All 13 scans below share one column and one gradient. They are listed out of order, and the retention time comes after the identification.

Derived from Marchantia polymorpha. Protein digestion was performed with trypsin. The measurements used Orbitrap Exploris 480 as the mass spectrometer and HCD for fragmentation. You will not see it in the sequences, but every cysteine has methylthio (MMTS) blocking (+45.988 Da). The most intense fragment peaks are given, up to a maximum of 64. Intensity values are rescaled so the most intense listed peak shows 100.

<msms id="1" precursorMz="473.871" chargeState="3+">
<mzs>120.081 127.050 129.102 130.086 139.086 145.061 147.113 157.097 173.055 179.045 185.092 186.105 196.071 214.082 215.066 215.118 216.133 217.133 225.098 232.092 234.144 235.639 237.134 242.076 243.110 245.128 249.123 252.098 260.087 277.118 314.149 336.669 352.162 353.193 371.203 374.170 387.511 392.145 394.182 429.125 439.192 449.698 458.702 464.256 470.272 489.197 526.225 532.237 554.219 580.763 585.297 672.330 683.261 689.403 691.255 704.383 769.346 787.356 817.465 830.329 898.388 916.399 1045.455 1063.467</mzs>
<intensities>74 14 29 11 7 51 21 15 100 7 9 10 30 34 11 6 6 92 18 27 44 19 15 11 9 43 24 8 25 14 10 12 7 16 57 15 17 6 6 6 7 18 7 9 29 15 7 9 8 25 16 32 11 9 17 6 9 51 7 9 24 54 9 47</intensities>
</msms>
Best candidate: DGSPFEDSDVHSK
Estimated confidence: 0.99
Annotated peaks: 147.11: y1, 234.14: y2, 371.20: y3, 186.11: y3^2, 470.27: y4, 235.64: y4^2, 585.30: y5, 672.33: y6, 336.67: y6^2, 787.36: y7, 394.18: y7^2, 916.40: y8, 458.70: y8^2, 1063.47: y9, 532.24: y9^2, 580.76: y10^2, 387.51: y10^3, 173.06: b2, 260.09: b3, 129.10: y1-18, 130.09: y1-17, 216.13: y2-18, 353.19: y3-18, 769.35: y7-18, 898.39: y8-18, 449.70: y8-18^2, 1045.46: y9-18, 242.08: b3-18, 145.06: a2, 232.09: a3, 157.10: SP-28 internal, 185.09: SP internal, 217.13: PF-28 internal, 225.10: HS internal, 237.13: VH internal, 245.13: PF internal, 249.12: FE-28 internal, 277.12: FE internal, 352.16: DVH internal, 374.17: PFE internal, 392.15: FED internal, 439.19: SDVH internal, 489.20: PFED internal, 691.26: PFEDSD internal, 120.08: F immonium
Eluted at 40.7 min

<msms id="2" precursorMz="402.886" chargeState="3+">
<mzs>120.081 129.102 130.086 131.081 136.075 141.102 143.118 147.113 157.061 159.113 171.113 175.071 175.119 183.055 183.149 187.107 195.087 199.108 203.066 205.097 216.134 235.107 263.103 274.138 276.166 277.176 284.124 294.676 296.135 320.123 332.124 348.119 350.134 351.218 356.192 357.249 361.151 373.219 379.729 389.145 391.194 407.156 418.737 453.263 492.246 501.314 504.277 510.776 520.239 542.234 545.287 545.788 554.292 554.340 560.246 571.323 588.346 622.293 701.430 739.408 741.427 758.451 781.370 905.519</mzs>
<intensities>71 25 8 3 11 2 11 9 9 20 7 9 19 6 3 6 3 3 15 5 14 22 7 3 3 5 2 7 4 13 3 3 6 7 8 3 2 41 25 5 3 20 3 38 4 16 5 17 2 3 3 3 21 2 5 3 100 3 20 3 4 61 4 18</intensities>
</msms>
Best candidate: VSDFGISKPTR
Estimated confidence: 0.99
Annotated peaks: 175.12: y1, 276.17: y2, 373.22: y3, 501.31: y4, 588.35: y5, 294.68: y5^2, 701.43: y6, 351.22: y6^2, 758.45: y7, 379.73: y7^2, 905.52: y8, 453.26: y8^2, 510.78: y9^2, 554.29: y10^2, 187.11: b2, 356.19: y3-17, 571.32: y5-17, 741.43: y7-17, 545.29: y10-18^2, 284.12: b3-18, 159.11: a2, 274.14: a3, 143.12: GI-28 internal, 171.11: GI internal, 175.07: SD-28 internal, 199.11: PT internal, 203.07: SD internal, 205.10: FG internal, 216.13: SK internal, 235.11: DF-28 internal, 263.10: DF internal, 320.12: DFG internal, 332.12: SDF-18 internal, 350.13: SDF internal, 407.16: SDFG internal, 120.08: F immonium, 545.79: y10-18^2 13C
Eluted at 43.0 min

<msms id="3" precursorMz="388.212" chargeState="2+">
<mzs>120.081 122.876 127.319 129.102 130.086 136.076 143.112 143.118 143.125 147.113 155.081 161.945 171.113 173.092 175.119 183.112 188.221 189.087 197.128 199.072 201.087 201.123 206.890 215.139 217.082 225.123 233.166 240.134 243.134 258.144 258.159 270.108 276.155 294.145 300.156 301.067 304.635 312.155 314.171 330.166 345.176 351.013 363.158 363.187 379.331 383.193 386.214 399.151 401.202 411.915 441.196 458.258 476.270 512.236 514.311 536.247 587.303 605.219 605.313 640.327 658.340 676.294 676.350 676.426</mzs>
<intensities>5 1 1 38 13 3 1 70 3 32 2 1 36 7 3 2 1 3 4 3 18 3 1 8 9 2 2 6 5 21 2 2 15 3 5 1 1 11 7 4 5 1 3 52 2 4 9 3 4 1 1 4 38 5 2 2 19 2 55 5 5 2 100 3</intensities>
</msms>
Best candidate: VAELSEK
Estimated confidence: 0.99
Annotated peaks: 147.11: y1, 276.16: y2, 363.19: y3, 476.27: y4, 605.31: y5, 676.35: y6, 171.11: b2, 300.16: b3, 129.10: y1-18, 130.09: y1-17, 258.14: y2-18, 345.18: y3-18, 458.26: y4-18, 587.30: y5-18, 658.34: y6-18, 330.17: y6-17^2, 143.12: a2, 173.09: AE-28 internal, 183.11: LS-18 internal, 189.09: SE-28 internal, 199.07: SE-18 internal, 201.09: AE internal, 201.12: LS internal, 215.14: EL-28 internal, 217.08: SE internal, 225.12: EL-18 internal, 243.13: EL internal, 314.17: AEL internal, 401.20: AELS internal
Eluted at 23.3 min

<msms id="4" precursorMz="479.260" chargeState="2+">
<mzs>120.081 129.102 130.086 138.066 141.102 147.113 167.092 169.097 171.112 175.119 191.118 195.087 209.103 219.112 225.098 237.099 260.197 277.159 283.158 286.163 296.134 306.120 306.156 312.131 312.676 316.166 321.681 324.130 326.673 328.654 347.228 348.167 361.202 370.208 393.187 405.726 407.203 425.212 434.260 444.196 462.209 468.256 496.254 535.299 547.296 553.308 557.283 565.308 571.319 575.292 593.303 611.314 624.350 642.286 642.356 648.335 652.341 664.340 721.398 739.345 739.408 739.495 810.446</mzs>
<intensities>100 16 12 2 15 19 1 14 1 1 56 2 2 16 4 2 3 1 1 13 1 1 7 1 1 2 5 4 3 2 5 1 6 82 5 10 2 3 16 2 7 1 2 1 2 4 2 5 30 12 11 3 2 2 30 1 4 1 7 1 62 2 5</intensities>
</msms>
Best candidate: FAPAHSSLK
Estimated confidence: 0.99
Annotated peaks: 147.11: y1, 260.20: y2, 347.23: y3, 434.26: y4, 571.32: y5, 286.16: y5^2, 642.36: y6, 321.68: y6^2, 739.41: y7, 370.21: y7^2, 810.45: y8, 405.73: y8^2, 219.11: b2, 316.17: b3, 129.10: y1-18, 130.09: y1-17, 553.31: y5-18, 277.16: y5-18^2, 624.35: y6-18, 312.68: y6-18^2, 721.40: y7-18, 361.20: y7-18^2, 191.12: a2, 141.10: AP-28 internal, 169.10: AP internal, 209.10: AH internal, 225.10: HS internal, 296.13: AHS internal, 306.16: PAH internal, 312.13: HSS internal, 393.19: PAHS internal, 425.21: HSSL internal, 593.30: PAHSSL internal, 120.08: F immonium
Eluted at 24.3 min

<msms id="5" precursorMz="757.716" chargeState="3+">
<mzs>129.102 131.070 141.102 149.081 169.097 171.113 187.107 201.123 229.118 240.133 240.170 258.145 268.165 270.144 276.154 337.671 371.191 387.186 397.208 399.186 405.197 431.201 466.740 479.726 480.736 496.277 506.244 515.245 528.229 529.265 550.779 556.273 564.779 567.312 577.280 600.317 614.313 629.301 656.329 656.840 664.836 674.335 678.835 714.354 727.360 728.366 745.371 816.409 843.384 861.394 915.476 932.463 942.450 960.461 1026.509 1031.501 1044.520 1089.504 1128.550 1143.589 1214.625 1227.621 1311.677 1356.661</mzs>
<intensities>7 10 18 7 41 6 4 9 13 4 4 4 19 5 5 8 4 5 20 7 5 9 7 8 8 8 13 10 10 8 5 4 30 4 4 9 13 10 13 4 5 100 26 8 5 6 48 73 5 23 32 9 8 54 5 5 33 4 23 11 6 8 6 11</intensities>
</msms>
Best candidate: KKDTSGEDVPAVEVAAPATEEK
Estimated confidence: 0.99
Annotated peaks: 276.15: y2, 405.20: y3, 506.24: y4, 577.28: y5, 674.34: y6, 337.67: y6^2, 745.37: y7, 816.41: y8, 915.48: y9, 1044.52: y10, 1143.59: y11, 1214.63: y12, 1311.68: y13, 129.10: b2^2, 861.39: b8, 431.20: b8^2, 960.46: b9, 480.74: b9^2, 529.27: b10^2, 1128.55: b11, 564.78: b11^2, 1227.62: b12, 614.31: b12^2, 1356.66: b13, 678.84: b13^2, 728.37: b14^2, 258.15: y2-18, 387.19: y3-18, 656.33: y6-18, 727.36: y7-18, 1026.51: y10-18, 240.17: b2-17, 843.38: b8-18, 942.45: b9-18, 932.46: a9, 141.10: PA-28 internal, 169.10: PA internal, 171.11: AV internal, 201.12: VE-28 internal, 229.12: VE internal, 240.13: AAP internal, 268.17: VPA internal, 270.14: PAT internal, 371.19: EVAA internal, 397.21: PAVE internal, 399.19: PATE internal, 496.28: PAVEV internal, 528.23: PATEE internal, 567.31: PAVEVA internal
Eluted at 47.5 min

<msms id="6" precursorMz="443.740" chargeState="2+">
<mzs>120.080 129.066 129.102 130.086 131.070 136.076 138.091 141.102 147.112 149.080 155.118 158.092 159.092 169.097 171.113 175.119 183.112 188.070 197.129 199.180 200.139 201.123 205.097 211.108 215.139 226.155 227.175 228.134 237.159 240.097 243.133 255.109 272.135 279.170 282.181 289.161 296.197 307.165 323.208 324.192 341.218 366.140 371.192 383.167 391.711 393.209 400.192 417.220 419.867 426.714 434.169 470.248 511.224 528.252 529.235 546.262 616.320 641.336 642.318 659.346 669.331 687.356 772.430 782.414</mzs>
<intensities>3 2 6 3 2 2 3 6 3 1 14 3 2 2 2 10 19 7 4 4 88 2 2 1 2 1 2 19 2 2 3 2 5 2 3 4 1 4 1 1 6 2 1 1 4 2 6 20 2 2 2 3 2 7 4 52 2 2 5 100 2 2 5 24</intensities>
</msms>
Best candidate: NLLEQNR
Estimated confidence: 0.99
Annotated peaks: 175.12: y1, 289.16: y2, 417.22: y3, 546.26: y4, 659.35: y5, 772.43: y6, 228.13: b2, 341.22: b3, 158.09: y1-17, 272.14: y2-17, 400.19: y3-17, 528.25: y4-18, 529.24: y4-17, 641.34: y5-18, 642.32: y5-17, 211.11: b2-17, 323.21: b3-18, 324.19: b3-17, 200.14: a2, 199.18: LL-28 internal, 215.14: LE-28 internal, 227.18: LL internal, 243.13: LE internal, 371.19: LEQ internal
Eluted at 38.0 min

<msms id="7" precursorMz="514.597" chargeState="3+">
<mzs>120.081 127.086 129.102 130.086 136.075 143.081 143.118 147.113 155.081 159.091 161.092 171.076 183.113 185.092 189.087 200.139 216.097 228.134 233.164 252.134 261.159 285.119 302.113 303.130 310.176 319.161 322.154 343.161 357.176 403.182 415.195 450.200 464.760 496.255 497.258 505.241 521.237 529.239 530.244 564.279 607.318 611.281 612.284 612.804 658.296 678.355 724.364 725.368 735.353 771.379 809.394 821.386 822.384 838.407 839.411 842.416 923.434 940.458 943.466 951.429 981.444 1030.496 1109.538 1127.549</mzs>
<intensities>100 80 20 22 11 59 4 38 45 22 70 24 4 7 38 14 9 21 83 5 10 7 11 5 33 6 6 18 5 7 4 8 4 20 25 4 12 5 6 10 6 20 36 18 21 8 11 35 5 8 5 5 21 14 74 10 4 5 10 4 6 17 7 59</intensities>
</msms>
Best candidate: FIGPPSTAIHAMGDK
Estimated confidence: 0.99
Annotated peaks: 147.11: y1, 319.16: y3, 450.20: y4, 521.24: y5, 658.30: y6, 771.38: y7, 842.42: y8, 943.47: y9, 1030.50: y10, 1127.55: y11, 564.28: y11^2, 612.80: y12^2, 261.16: b2, 129.10: y1-18, 130.09: y1-17, 1109.54: y11-18, 233.16: a2, 252.13: GPP internal, 357.18: PSTA internal, 607.32: PSTAIH internal, 120.08: F immonium
Apparently also in the isolation window: STNLDWYK, 2+, precursor 513.75. Ions: 189.09: b2, 303.13: b3, 310.18: y2, 496.26: y3, 611.28: y4, 724.36: y5, 838.41: y6
Eluted at 65.2 min

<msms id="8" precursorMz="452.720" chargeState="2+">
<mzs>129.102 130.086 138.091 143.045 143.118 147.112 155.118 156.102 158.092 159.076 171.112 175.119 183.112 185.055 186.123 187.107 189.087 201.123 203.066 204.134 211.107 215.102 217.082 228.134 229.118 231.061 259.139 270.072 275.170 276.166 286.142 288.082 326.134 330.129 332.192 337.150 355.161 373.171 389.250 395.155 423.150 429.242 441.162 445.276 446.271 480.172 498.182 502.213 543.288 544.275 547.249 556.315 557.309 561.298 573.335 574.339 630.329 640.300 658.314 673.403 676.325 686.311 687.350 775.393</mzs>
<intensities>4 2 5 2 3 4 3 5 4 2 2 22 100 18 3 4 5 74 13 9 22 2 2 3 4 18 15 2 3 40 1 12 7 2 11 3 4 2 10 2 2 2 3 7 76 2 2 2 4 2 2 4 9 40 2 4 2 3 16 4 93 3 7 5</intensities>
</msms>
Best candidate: EVDDGITR
Estimated confidence: 0.99
Annotated peaks: 175.12: y1, 276.17: y2, 389.25: y3, 446.27: y4, 561.30: y5, 676.33: y6, 775.39: y7, 229.12: b2, 158.09: y1-17, 259.14: y2-17, 429.24: y4-17, 543.29: y5-18, 544.28: y5-17, 658.31: y6-18, 211.11: b2-18, 326.13: b3-18, 441.16: b4-18, 498.18: b5-18, 201.12: a2, 143.12: GI-28 internal, 171.11: GI internal, 187.11: VD-28 internal, 203.07: DD-28 internal, 215.10: VD internal, 231.06: DD internal, 288.08: DDG internal, 330.13: VDD internal
Eluted at 32.3 min

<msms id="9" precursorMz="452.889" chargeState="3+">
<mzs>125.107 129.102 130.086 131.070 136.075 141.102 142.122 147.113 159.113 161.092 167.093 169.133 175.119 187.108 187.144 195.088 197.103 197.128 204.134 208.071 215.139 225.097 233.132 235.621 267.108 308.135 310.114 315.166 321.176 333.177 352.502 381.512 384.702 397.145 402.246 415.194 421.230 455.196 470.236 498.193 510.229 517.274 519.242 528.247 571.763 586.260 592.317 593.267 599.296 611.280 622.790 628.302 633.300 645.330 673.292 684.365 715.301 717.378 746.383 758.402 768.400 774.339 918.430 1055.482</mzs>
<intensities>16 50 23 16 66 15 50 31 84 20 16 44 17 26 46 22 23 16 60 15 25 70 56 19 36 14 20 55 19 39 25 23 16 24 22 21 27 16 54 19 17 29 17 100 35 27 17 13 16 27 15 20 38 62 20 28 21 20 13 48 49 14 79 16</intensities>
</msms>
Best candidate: LTSHGDLYHEGK
Estimated confidence: 0.99
Annotated peaks: 147.11: y1, 204.13: y2, 333.18: y3, 167.09: y3^2, 470.24: y4, 235.62: y4^2, 633.30: y5, 746.38: y6, 918.43: y8, 1055.48: y9, 528.25: y9^2, 352.50: y9^3, 571.76: y10^2, 381.51: y10^3, 415.19: y11^3, 215.14: b2, 611.28: b6, 129.10: y1-18, 130.09: y1-17, 187.11: y2-17, 315.17: y3-18, 519.24: y9-18^2, 197.13: b2-18, 593.27: b6-18, 187.14: a2, 195.09: HG internal, 197.10: SH-28 internal, 225.10: SH internal, 267.11: HE internal, 310.11: HGD internal, 397.15: SHGD internal, 136.08: Y immonium
Eluted at 24.3 min

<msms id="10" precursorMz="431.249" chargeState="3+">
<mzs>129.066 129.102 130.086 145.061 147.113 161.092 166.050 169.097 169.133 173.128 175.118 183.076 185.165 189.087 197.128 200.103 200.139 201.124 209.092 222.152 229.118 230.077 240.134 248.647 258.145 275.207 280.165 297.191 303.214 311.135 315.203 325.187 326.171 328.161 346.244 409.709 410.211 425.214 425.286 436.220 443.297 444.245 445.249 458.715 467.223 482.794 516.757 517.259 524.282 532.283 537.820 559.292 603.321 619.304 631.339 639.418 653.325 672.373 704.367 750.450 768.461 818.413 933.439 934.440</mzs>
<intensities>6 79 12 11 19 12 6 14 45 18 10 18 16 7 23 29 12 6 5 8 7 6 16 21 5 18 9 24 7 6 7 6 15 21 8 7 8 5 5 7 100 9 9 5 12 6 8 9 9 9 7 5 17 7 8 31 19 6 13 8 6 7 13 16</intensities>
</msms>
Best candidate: AQQPVEPVPAKK
Estimated confidence: 0.99
Annotated peaks: 147.11: y1, 275.21: y2, 346.24: y3, 443.30: y4, 222.15: y4^2, 639.42: y6, 768.46: y7, 482.79: y9^2, 200.10: b2, 328.16: b3, 425.21: b4, 524.28: b5, 653.33: b6, 129.10: y1-18, 130.09: y1-17, 425.29: y4-18, 750.45: y7-18, 537.82: y10-18^2, 183.08: b2-17, 311.14: b3-17, 297.19: PAK internal, 325.19: QPV internal, 326.17: PVE internal
Eluted at 23.4 min

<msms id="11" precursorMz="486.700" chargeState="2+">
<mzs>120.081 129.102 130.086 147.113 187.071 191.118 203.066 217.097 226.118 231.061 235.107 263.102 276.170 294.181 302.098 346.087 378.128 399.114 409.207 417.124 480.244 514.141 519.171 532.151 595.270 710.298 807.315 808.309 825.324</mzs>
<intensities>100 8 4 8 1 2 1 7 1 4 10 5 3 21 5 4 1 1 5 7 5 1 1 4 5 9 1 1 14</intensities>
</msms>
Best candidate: FDDDADFK
Estimated confidence: 0.99
Annotated peaks: 147.11: y1, 294.18: y2, 409.21: y3, 480.24: y4, 595.27: y5, 710.30: y6, 825.32: y7, 263.10: b2, 378.13: b3, 129.10: y1-18, 130.09: y1-17, 276.17: y2-18, 807.32: y7-18, 235.11: a2, 187.07: DA internal, 203.07: DD-28 internal, 231.06: DD internal, 302.10: DDA internal, 346.09: DDD internal, 417.12: DDDA internal, 120.08: F immonium
Eluted at 51.8 min

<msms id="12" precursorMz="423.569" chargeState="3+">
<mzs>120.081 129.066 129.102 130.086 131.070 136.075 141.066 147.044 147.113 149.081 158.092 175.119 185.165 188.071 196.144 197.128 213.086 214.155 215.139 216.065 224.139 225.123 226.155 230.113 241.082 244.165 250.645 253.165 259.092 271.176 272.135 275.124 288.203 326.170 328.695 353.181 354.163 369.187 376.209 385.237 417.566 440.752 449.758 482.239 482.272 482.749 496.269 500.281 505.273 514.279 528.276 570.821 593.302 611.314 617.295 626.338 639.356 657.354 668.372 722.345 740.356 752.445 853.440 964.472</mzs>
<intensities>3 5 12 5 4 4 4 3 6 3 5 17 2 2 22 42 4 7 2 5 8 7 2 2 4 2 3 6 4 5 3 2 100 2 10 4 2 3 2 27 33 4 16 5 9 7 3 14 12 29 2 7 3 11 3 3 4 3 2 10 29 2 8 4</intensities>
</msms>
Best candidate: QLEEIRPDLR
Estimated confidence: 0.99
Annotated peaks: 175.12: y1, 288.20: y2, 500.28: y4, 250.65: y4^2, 328.70: y5^2, 385.24: y6^2, 449.76: y7^2, 514.28: y8^2, 570.82: y9^2, 158.09: y1-17, 271.18: y2-17, 482.27: y4-18, 639.36: y5-17, 752.45: y6-17, 440.75: y7-18^2, 505.27: y8-18^2, 224.14: b2-18, 225.12: b2-17, 353.18: b3-18, 354.16: b3-17, 376.21: b6-18^2, 964.47: b8-17, 214.16: a2, 417.57: precursor-18^3, 213.09: PD internal, 241.08: EE-18 internal, 259.09: EE internal, 326.17: PDL internal, 369.19: RPD internal, 528.28: EEIR internal
Eluted at 53.9 min

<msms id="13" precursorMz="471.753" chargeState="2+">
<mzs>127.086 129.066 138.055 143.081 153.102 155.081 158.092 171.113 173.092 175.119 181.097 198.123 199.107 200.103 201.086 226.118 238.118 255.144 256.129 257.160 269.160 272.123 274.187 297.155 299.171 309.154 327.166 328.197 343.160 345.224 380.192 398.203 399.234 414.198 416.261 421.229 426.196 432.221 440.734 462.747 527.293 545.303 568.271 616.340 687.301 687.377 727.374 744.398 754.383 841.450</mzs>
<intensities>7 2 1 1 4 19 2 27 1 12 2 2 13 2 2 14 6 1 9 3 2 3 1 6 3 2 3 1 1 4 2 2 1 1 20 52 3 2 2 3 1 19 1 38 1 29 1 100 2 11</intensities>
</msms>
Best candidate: TPGAAEAAVR
Estimated confidence: 0.99
Annotated peaks: 175.12: y1, 274.19: y2, 345.22: y3, 416.26: y4, 545.30: y5, 616.34: y6, 687.38: y7, 744.40: y8, 841.45: y9, 421.23: y9^2, 199.11: b2, 256.13: b3, 327.17: b4, 398.20: b5, 158.09: y1-17, 257.16: y2-17, 328.20: y3-17, 399.23: y4-17, 527.29: y5-18, 727.37: y8-17, 181.10: b2-18, 238.12: b3-18, 309.15: b4-18, 380.19: b5-18, 171.11: a2, 299.17: a4, 462.75: precursor-18^2, 127.09: PG-28 internal, 129.07: GA internal, 143.08: AA internal, 155.08: PG internal, 173.09: AE-28 internal, 200.10: GAA internal, 201.09: AE internal, 226.12: PGA internal, 272.12: AAE internal, 297.16: PGAA internal, 343.16: AAEA internal, 426.20: PGAAE internal
Eluted at 27.9 min